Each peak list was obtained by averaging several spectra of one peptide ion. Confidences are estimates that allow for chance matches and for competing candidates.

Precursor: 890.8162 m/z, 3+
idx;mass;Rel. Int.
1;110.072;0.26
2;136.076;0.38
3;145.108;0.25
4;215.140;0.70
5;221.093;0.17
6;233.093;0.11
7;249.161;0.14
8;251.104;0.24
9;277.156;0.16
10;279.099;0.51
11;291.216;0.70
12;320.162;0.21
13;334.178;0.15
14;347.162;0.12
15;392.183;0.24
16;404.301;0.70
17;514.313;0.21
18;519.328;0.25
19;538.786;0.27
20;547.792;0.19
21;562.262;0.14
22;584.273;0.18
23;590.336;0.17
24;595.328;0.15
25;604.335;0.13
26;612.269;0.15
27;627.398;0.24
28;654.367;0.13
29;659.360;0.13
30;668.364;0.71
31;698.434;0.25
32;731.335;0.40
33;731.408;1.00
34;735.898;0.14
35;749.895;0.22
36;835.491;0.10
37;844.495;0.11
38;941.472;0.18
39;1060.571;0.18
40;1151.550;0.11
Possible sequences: {"[+144.1021]-QQLIAHNGSIQYISEIPDDLK[+144.1021]": "near certain"}
Molecular formula: C113[13C]6H192N30[15N]2O37
Ions assigned: 110.072 Imm-H; 136.076 Imm-Y; 145.108 tag ion; 249.161 internal YI-CO; 277.156 internal YI; 291.216 y(1); 404.301 y(2); 514.313 b(3); 519.328 y(3); 538.786 b(9)-NH3²⁺; 595.328 b(10)-NH3²⁺; 627.398 b(4); 659.360 b(11)-NH3²⁺; 698.434 b(5); 731.408 y(5); 835.491 b(6); 844.495 y(6); 1060.571 y(8)

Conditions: Sample source (organism): Plasmodium falciparum. For these spectra the fragmentation method was HCD.